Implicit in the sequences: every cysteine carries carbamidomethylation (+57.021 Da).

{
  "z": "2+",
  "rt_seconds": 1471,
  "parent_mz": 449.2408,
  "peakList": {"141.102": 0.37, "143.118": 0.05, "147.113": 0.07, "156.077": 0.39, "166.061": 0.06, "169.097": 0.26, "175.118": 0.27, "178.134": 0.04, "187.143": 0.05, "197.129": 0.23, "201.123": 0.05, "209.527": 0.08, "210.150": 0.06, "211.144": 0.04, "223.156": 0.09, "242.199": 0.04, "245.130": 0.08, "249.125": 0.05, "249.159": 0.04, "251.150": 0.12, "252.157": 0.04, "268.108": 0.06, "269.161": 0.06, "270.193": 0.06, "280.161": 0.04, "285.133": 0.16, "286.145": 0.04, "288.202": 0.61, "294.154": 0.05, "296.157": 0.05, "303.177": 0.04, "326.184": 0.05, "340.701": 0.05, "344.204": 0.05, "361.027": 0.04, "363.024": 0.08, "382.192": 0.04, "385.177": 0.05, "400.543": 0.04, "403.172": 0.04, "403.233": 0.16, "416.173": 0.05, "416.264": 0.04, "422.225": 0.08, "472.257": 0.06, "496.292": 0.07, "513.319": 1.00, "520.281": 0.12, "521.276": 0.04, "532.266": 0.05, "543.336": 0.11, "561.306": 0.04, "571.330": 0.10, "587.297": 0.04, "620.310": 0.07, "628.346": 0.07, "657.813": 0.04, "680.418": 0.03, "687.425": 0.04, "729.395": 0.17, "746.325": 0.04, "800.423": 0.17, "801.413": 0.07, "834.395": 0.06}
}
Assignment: PATDPLQR
Confidence: confident
Modified residues: none; Calculated mass: 896.4716 Da; Error: -5.0 ppm; Backbone bonds with an ion: 7 of 7; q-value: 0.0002; Protein: Extracellular matrix protein 1 (ECM1, Q16610); Location: 326-333; Neutral mass: 896.467 Da; Cleavage: one end was not made by the enzyme; Residues the ladder does not order: none
Fragment annotation: 175.12 [y1], 303.18 [y2], 416.26 [y3], 513.32 [y4], 628.35 [y5], 729.40 [y6], 800.42 [y7], 169.10 [b2], 385.18 [b4], 496.29 [y4-NH3], 141.10 [a2]

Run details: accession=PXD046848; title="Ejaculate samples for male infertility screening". The sample comes from Homo sapiens. Conditions of this sample: material: whole ejaculate; clinical group: healthy normozoospermic fertile. The protease here was trypsin. Mass spectrometer used: Q Exactive HF.